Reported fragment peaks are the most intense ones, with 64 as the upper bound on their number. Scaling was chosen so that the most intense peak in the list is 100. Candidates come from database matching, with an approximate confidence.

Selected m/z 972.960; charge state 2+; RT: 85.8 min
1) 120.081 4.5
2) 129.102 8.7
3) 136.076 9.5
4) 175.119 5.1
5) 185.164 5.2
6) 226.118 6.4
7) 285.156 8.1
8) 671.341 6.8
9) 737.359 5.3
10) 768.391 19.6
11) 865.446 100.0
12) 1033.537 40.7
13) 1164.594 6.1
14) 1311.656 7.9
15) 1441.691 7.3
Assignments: y7 at 865.446, y9 at 1033.537, y6 at 768.391, Y immonium at 136.076, y1-H2O at 129.102, y11 at 1311.656, y5 at 671.341, b3-H2O at 226.118, y10 at 1164.594, F immonium at 120.081
First choice: SGVGGFEFMPAPPPTYYK
Confidence in the match: 90%
Modified residues: none | Theoretical neutral mass: 1943.9128 Da | Matched intensity: 87% | Backbone bonds with an ion: 6 of 17 | From protein: 4-hydroxyphenylpyruvate dioxygenase (LOC101257377, A0A3Q7HCX5) | Position in protein: 318-335 | Species: Solanum lycopersicum | Measured neutral mass: 1943.905 Da

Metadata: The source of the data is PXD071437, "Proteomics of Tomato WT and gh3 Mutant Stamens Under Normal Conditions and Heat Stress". Sample source (organism): Solanum lycopersicum. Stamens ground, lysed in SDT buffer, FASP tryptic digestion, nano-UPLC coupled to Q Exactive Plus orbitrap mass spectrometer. The sample: strain: Micro-Tom; material: stamens from 10 mm floral buds. Peptides were generated by digestion with trypsin.